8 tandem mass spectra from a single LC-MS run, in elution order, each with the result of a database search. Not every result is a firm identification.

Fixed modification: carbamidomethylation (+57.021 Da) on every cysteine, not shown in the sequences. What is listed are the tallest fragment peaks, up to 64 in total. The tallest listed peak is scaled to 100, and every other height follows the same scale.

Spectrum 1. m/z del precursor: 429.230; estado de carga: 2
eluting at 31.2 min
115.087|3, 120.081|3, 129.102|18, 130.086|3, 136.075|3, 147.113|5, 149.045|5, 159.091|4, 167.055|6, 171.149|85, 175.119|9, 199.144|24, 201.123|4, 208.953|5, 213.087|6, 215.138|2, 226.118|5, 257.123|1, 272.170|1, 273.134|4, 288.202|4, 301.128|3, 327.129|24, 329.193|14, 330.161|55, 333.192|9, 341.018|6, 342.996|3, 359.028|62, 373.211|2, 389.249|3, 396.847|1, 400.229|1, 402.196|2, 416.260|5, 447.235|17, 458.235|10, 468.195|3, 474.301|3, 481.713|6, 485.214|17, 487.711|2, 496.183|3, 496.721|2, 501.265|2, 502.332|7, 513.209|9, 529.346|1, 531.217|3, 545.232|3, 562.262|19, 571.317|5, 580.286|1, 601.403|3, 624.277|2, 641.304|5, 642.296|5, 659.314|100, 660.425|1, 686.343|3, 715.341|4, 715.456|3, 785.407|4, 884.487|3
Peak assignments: 147.11 y(1); 333.19 y(2); 447.24 y(3); 562.26 y(4); 659.31 y(5); 330.16 y(5) 2+; 199.14 b(2); 129.10 y(1)-H2O; 130.09 y(1)-NH3; 545.23 y(4)-NH3; 641.30 y(5)-H2O; 171.15 a(2); 213.09 internal PD; 273.13 internal NW-CO; 301.13 internal NW; 327.13 internal PDN; 513.21 internal PDNW; 159.09 W immonium
Suggested sequence: VVPDNWK, confident
Backbone bonds with an ion: 5 of 6

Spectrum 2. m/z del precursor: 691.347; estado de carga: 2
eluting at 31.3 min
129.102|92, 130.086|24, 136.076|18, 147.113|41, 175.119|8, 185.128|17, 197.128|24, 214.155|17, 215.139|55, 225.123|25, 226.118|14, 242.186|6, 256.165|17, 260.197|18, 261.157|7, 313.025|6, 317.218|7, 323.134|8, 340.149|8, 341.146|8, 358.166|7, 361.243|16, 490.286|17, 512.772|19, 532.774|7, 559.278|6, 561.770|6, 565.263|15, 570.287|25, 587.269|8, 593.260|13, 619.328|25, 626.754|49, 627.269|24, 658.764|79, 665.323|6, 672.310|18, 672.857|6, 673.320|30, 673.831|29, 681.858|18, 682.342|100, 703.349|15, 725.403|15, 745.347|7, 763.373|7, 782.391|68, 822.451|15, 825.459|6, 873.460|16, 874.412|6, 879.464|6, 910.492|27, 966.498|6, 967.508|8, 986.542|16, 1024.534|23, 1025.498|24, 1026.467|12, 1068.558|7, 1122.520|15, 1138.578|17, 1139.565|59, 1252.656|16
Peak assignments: 147.11 y(1); 260.20 y(2); 361.24 y(3); 490.29 y(4); 619.33 y(5); 782.39 y(6); 910.49 y(7); 1024.53 y(8); 512.77 y(8) 2+; 1139.57 y(9); 570.29 y(9) 2+; 1252.66 y(10); 358.17 b(3); 763.37 b(6); 129.10 y(1)-H2O; 130.09 y(1)-NH3; 242.19 y(2)-H2O; 1122.52 y(9)-NH3; 561.77 y(9)-NH3 2+; 225.12 b(2)-H2O; 340.15 b(3)-H2O; 745.35 b(6)-H2O; 215.14 a(2); 682.34 precursor-H2O 2+; 136.08 Y immonium
Suggested sequence: ELDNKYQ(deam)ETLK, confident
Backbone bonds with an ion: 10 of 10

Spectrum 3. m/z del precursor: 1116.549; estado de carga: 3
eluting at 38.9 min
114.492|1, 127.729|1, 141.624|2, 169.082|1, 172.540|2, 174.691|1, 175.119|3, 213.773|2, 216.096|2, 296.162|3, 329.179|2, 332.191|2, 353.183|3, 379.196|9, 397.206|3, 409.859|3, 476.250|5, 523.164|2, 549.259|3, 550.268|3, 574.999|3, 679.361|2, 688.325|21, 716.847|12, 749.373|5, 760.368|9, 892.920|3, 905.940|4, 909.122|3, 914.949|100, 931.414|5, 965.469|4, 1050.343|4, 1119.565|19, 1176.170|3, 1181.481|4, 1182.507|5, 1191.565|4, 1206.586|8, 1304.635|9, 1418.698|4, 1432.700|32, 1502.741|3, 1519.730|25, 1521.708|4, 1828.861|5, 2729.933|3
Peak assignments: 175.12 y(1); 549.26 y(5); 749.37 y(7); 1119.57 y(11); 1206.59 y(12); 1432.70 y(14); 716.85 y(14) 2+; 1828.86 y(18); 914.95 y(18) 2+; 965.47 y(19) 2+; 329.18 b(3); 476.25 b(4); 1191.57 b(12); 1304.64 b(13); 1418.70 b(14); 1519.73 b(15); 760.37 b(15) 2+; 216.10 y(4)-NH3 2+; 905.94 y(18)-H2O 2+; 296.16 internal TPP; 397.21 internal TPPT
Suggested sequence: KAEFPSSGSNSVLNTPPTTPESPSSVTVTEGSR, probable
Backbone bonds with an ion: 12 of 32

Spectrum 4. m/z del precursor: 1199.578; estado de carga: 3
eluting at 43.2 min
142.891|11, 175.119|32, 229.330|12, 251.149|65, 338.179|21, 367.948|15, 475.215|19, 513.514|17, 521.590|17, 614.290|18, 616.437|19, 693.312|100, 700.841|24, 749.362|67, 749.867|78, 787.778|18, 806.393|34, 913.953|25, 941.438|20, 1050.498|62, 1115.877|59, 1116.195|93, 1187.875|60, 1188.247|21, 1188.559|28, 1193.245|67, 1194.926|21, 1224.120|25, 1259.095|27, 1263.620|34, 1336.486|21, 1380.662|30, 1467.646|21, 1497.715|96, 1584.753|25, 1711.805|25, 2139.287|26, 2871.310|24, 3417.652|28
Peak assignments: 175.12 y(1); 693.31 y(7); 806.39 y(8); 1263.62 y(12); 700.84 y(13) 2+; 1497.72 y(14); 749.36 y(14) 2+; 1584.75 y(15); 251.15 b(2); 338.18 b(3); 614.29 b(5); 941.44 y(17)-NH3 2+; 1193.25 precursor-H2O 3+; 749.87 y(14) 2+ iso1
Suggested sequence: LHSFESHKDEIFQVQWSPHNETILASSGTDR with an M+1 precursor, possible / LHSFESHKDEIFQ(deam)VQWSPHNETILASSGTDR, unlikely / LHSFESHKDEIFQVQ(deam)WSPHNETILASSGTDR, unlikely

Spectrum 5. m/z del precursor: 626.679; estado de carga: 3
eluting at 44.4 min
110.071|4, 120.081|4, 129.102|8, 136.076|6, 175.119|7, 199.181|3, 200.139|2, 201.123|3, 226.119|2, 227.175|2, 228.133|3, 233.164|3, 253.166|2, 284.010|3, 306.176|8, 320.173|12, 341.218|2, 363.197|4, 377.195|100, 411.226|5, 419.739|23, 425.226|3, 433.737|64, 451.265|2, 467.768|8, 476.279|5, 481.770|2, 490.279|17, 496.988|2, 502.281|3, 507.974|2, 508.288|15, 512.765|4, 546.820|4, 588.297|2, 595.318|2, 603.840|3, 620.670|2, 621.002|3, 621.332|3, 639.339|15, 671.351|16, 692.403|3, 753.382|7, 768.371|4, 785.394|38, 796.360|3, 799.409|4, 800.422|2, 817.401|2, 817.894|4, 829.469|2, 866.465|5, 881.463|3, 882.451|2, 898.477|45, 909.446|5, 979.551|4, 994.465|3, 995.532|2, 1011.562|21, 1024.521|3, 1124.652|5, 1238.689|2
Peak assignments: 175.12 y(1); 451.27 y(3); 508.29 y(4); 671.35 y(5); 785.39 y(6); 898.48 y(7); 1011.56 y(8); 1124.65 y(9); 1238.69 y(10); 502.28 b(4); 639.34 b(5); 320.17 b(5) 2+; 753.38 b(6); 377.20 b(6) 2+; 866.47 b(7); 433.74 b(7) 2+; 979.55 b(8); 490.28 b(8) 2+; 546.82 b(9) 2+; 603.84 b(10) 2+; 768.37 y(6)-NH3; 253.17 b(2)-NH3; 621.33 b(5)-H2O; 425.23 b(7)-NH3 2+; 481.77 b(8)-NH3 2+; 620.67 precursor-NH3 3+; 199.18 internal LL-CO; 200.14 internal NL-CO; 227.18 internal LL; 228.13 internal NL; 341.22 internal NLL; 110.07 H immonium; 136.08 Y immonium; 621.00 precursor-NH3 3+ iso1
Suggested sequence: IRMTHNLLLNYGLYR with an M+1 precursor, probable
Backbone bonds with an ion: 10 of 14

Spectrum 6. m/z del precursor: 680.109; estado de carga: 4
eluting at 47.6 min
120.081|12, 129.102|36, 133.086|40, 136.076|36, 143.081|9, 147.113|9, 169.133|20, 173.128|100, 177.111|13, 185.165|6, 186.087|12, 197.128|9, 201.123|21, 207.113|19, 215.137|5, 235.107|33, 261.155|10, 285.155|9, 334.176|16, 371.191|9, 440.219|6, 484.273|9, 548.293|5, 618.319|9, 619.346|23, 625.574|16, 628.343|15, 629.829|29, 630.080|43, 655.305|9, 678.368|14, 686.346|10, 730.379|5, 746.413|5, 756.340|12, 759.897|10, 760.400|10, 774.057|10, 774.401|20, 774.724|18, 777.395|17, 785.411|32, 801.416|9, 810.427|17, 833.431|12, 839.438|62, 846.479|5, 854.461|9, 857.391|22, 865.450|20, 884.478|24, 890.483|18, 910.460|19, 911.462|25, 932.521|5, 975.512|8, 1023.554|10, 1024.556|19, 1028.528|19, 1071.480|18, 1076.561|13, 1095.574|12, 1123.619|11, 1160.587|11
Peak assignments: 147.11 y(1); 261.16 y(2); 618.32 y(5); 746.41 y(6); 932.52 y(8); 1095.57 y(9); 548.29 y(9) 2+; 678.37 y(11) 2+; 759.90 y(12) 2+; 810.43 y(13) 2+; 1160.59 y(19) 2+; 774.06 y(19) 3+; 839.44 y(21) 3+; 629.83 y(21) 4+; 201.12 b(2); 129.10 y(1)-H2O; 801.42 y(13)-H2O 2+; 173.13 a(2); 120.08 F immonium; 136.08 Y immonium; 630.08 y(21) 4+ iso1; 760.40 y(12) 2+ iso1
Suggested sequence: SIPVNEKDTLTYFIYSVKNDKNK with an M+1 precursor, possible / SIPVN(deam)EKDTLTYFIYSVKNDKNK, unlikely
Either deamidation, or the instrument picked a heavier isotope.

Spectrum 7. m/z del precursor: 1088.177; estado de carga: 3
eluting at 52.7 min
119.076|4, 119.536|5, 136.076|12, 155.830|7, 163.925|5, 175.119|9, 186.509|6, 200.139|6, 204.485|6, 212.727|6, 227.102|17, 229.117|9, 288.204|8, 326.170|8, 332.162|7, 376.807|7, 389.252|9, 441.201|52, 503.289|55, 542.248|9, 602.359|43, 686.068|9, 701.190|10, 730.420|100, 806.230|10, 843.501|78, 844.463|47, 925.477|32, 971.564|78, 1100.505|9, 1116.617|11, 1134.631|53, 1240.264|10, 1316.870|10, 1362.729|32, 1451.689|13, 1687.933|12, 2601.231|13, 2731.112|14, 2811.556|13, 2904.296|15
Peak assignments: 175.12 y(1); 288.20 y(2); 389.25 y(3); 503.29 y(4); 602.36 y(5); 730.42 y(6); 843.50 y(7); 971.56 y(8); 1134.63 y(9); 1362.73 y(11); 1687.93 y(14); 844.46 y(14) 2+; 806.23 b(9); 1116.62 y(9)-H2O; 701.19 b(8)-H2O; 227.10 internal PE; 229.12 internal DI; 326.17 internal PEV; 441.20 internal PEVD; 136.08 Y immonium
Suggested sequence: GSDDDGGDSPVQDIDTPEVDLYQLQVNTLR with an M+1 precursor, probable
Backbone bonds with an ion: 12 of 29

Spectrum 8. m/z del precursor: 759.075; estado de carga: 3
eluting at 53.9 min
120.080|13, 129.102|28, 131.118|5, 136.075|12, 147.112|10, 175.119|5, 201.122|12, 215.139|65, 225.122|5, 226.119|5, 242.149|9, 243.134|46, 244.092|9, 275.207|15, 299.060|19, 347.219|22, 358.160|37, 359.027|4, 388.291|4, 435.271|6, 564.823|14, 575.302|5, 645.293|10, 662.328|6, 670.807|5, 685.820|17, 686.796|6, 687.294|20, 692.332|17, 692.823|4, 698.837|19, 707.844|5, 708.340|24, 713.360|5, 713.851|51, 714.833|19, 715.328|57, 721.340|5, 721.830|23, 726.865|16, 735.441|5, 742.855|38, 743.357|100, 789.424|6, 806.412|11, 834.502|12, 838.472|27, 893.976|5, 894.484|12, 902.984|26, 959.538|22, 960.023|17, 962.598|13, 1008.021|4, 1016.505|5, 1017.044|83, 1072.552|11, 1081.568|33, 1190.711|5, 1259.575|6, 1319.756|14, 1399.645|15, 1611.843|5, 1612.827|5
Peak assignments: 147.11 y(1); 275.21 y(2); 388.29 y(3); 735.44 y(6); 834.50 y(7); 962.60 y(8); 1190.71 y(10); 1319.76 y(11); 838.47 y(14) 2+; 902.98 y(15) 2+; 959.54 y(16) 2+; 1017.04 y(17) 2+; 1081.57 y(18) 2+; 243.13 b(2); 358.16 b(3); 806.41 b(14) 2+; 129.10 y(1)-H2O; 893.98 y(15)-H2O 2+; 894.48 y(15)-NH3 2+; 1008.02 y(17)-H2O 2+; 1072.55 y(18)-H2O 2+; 225.12 b(2)-H2O; 215.14 a(2); 244.09 internal EN; 120.08 F immonium
Suggested sequence: IEDLENEIEEVKVAFEIKK, confident
Backbone bonds with an ion: 14 of 18

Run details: The sample was taken from Homo sapiens. Proteins were proteolysed with trypsin. The spectra were recorded with HCD fragmentation.